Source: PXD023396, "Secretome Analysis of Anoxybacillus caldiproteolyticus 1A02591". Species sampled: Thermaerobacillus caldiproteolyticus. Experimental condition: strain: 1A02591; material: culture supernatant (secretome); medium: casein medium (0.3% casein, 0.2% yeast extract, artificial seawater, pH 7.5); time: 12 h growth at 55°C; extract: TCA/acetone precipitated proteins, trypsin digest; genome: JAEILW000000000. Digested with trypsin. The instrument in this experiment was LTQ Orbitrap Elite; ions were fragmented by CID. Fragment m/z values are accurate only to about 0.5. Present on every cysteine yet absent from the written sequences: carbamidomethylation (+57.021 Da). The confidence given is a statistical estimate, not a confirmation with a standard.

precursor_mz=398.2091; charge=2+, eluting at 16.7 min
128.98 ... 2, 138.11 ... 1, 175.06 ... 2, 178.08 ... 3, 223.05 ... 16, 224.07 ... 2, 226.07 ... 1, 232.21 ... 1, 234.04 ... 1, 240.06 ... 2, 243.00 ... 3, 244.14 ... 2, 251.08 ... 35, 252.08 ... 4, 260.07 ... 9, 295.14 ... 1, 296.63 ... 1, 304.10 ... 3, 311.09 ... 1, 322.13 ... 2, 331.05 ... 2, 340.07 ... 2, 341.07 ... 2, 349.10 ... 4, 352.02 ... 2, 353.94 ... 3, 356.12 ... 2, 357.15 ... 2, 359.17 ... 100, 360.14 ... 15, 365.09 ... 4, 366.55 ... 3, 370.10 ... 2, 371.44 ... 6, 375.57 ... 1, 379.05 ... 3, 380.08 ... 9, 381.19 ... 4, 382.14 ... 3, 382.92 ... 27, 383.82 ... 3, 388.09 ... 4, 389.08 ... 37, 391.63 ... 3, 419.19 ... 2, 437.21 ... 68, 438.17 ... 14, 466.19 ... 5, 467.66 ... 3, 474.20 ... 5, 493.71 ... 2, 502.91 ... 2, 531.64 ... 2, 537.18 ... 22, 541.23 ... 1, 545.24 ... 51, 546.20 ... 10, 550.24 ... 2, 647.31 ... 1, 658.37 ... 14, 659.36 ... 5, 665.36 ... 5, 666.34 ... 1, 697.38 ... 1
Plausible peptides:
1) HLADPSR (firm, 99%)
Mods: none
Chemical formula: C33H54N12O11
Calculated mass: 794.4035 Da
Precursor mass error: +0.2 ppm
Matched intensity: 68%
Backbone bonds with an ion: 5 of 6
Taxon: Thermaerobacillus caldiproteolyticus
Order not shown by the fragments: P5-S6
Peak assignments: y1+ = 175.06; y3+ = 359.17; y4+ = 474.20; y5+ = 545.24; y6+ = 658.37; b2+ = 251.08; b4+ = 437.21; y3-H2O+ = 341.07; b3-H2O+ = 304.10; b4-H2O+ = 419.19; a2+ = 223.05; p-H2O++ = 389.08; y3+ isotope = 360.14; b4+ isotope = 438.17; y5+ isotope = 546.20; y6+ isotope = 659.36